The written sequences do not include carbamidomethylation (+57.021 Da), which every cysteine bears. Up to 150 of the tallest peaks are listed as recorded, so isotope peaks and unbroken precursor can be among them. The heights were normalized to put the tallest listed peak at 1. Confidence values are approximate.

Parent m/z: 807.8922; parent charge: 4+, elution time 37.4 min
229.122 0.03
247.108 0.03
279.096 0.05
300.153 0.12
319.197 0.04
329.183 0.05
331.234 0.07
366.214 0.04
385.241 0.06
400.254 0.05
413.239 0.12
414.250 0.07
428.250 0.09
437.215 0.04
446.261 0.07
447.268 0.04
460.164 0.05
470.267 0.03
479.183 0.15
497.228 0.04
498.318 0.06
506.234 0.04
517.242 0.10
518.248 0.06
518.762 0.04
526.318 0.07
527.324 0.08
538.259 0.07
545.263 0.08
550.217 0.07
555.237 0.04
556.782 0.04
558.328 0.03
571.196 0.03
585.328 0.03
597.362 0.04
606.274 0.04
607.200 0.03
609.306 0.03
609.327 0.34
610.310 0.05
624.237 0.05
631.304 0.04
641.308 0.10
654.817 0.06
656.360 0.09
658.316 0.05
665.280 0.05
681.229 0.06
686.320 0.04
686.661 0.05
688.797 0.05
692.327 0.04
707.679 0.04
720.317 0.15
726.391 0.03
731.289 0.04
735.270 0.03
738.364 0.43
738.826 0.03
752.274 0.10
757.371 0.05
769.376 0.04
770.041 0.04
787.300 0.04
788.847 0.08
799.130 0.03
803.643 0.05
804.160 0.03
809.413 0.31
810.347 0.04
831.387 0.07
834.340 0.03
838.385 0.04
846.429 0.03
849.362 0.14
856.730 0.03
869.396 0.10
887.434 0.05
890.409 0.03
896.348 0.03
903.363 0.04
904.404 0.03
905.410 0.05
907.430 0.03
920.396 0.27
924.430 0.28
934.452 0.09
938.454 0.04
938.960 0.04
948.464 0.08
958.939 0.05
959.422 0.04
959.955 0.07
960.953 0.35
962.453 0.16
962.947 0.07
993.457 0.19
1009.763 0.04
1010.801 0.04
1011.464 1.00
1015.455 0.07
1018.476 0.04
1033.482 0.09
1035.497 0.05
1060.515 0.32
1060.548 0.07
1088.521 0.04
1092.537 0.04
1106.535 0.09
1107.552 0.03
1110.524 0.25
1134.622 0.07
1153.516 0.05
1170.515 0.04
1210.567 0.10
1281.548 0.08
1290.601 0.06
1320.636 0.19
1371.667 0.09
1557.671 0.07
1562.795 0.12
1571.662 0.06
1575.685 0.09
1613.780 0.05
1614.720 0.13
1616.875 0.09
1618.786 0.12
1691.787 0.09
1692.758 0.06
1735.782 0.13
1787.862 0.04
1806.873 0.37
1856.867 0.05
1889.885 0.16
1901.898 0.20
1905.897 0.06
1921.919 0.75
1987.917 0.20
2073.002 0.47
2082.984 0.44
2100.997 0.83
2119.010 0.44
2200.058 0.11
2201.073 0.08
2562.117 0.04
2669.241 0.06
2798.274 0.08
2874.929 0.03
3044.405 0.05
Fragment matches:
331.234: y3 +ALK
446.261: y4 +D
609.327: y5 +Y
738.364: y6 +E
924.430: y8 +DA
1011.464: y9 +S
506.234: y9^2
1110.524: y10 +V
654.817: y12^2 +PT
3044.405: y27
300.153: b3 +LAD
413.239: b4 +L
526.318: b5 +L
597.362: b6 +A
1134.622: b11
1562.795: b14 +YHQ
846.429: b15^2 +E
1806.873: b16 +D
960.953: b17^2 +N
2119.010: b19 +PT
1210.567: b22^2 +VSD
428.250: y4-H2O
993.457: y9-H2O
497.228: y9-H2O^2
1092.537: y10-H2O
1290.601: y12-H2O
2798.274: y25-H2O
2100.997: b19-H2O
2200.058: b20-H2O
385.241: a4
803.643: parent-NH3^4
279.096: internal YD
437.215: internal HDIA
447.268: y4 M+1
2201.073: b20-H2O M+1
Likeliest peptide: LADLLATHDIAYHQEDNPTVSDAEYDALK - 99%
Mass error: +4.3 ppm
Cleavages seen: 18 of 28
Protein match: DNA ligase (ligA, B8H5Y7)
Organism: Caulobacter vibrioides
Measured neutral mass: 3227.540 Da

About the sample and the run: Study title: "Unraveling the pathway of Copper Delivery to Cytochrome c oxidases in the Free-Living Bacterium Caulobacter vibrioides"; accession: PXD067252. The sample originates from Caulobacter vibrioides NA1000. The sample: strain: NA1000; material: whole cells. Enzyme: trypsin. MS/MS acquired on timsTOF Pro.